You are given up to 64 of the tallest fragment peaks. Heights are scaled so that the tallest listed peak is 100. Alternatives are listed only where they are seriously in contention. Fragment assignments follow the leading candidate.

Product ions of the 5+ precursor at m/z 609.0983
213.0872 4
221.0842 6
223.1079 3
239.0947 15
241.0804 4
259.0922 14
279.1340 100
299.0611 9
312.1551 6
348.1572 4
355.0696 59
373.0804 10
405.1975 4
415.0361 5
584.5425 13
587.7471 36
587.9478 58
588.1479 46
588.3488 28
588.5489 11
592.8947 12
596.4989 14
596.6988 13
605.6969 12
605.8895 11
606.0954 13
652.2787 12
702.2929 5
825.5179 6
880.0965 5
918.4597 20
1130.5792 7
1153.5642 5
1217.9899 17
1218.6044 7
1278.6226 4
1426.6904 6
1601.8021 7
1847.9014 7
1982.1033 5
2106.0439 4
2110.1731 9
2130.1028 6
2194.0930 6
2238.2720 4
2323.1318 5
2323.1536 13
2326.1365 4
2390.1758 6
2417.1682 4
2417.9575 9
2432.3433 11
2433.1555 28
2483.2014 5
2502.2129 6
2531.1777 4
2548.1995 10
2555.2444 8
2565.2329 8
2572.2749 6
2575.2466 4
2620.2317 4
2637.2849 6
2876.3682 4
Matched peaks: y3 405.1975, y19 2390.1758, b5 652.2787, b14 1847.9014, b17 2194.0930, b18 2323.1536, b21 2637.2849, y2-18 259.0922, y6-17 702.2929, b16-17 2106.0439, b17-64 2130.1028, b18-17^2 1153.5642, b19-18 2433.1555, b20-18 2548.1995, b21-17 2620.2317, b23-18 2876.3682, prec-17^5 605.6969
Putative peptide: HNERDRRIYANM[+15.9949]FKKFAEQDAKEE
P(correct): 60%
Neutral mass: 3040.455 Da

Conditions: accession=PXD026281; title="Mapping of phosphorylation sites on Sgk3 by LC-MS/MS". The sample is from Homo sapiens. Sample conditions: strain: HEK 293T cells (expression host); material: purified recombinant Sgk3 protein; extract: GluC digest. The digest was prepared with Glu-C. Acquisition instrument: Q Exactive. Peaks come from MaxQuant's processed lists, in which most multiply charged fragments are given as 1+.